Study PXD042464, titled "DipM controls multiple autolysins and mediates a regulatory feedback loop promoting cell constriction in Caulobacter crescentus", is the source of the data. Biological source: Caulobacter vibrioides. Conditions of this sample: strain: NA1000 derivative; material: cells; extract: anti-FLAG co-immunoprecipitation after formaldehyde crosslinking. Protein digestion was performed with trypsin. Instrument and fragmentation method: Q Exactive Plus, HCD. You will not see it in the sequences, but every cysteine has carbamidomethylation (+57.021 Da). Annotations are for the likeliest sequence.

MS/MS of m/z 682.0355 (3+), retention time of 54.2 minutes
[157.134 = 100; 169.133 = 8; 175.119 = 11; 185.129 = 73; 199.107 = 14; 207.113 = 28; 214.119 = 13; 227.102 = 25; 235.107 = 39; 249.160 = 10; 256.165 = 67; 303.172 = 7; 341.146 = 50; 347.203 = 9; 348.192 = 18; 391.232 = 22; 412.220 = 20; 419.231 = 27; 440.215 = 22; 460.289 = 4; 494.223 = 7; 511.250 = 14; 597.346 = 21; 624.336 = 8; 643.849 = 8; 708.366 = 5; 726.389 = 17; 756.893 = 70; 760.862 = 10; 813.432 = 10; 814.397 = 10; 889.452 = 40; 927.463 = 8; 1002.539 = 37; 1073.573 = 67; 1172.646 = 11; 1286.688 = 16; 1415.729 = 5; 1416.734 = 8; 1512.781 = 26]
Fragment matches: [(175.119, "y1+ +R"), (347.203, "y3+ +TA"), (460.289, "y4+ +L"), (597.346, "y5+ +H"), (726.389, "y6+ +E"), (889.452, "y7+ +Y"), (1002.539, "y8+ +L"), (1073.573, "y9+ +A"), (1172.646, "y10+ +V"), (1286.688, "y11+ +N"), (643.849, "y11++"), (1415.729, "y12+ +E"), (708.366, "y12++"), (1512.781, "y13+ +P"), (756.893, "y13++"), (813.432, "y14++ +I"), (185.129, "b2+ +AI"), (256.165, "b3+ +A"), (419.231, "b4+ +Y"), (157.134, "a2+"), (391.232, "a4+"), (199.107, "int PE-CO"), (207.113, "int AY-CO"), (214.119, "int NV"), (227.102, "int PE"), (235.107, "int AY"), (341.146, "int PEN"), (348.192, "int IAY"), (440.215, "int PENV"), (511.250, "int PENVA"), (624.336, "int PENVAL"), (1416.734, "y12+ isotope")]
Interpretation: AIAYIPENVALYEHLTAR
Chance of being right: 99%
Monoisotopic mass: 2043.0789 Da | Precursor mass error: +2.8 ppm | Bond coverage: 15 of 17 | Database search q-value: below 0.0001 | Protein match: ABC transporter, ATP-binding protein (CCNA_01586, A0A0H3C8C0) | Protein positions: 80-97 | Species: Caulobacter vibrioides | Stretches of unproven order: A1-I2, T16-A17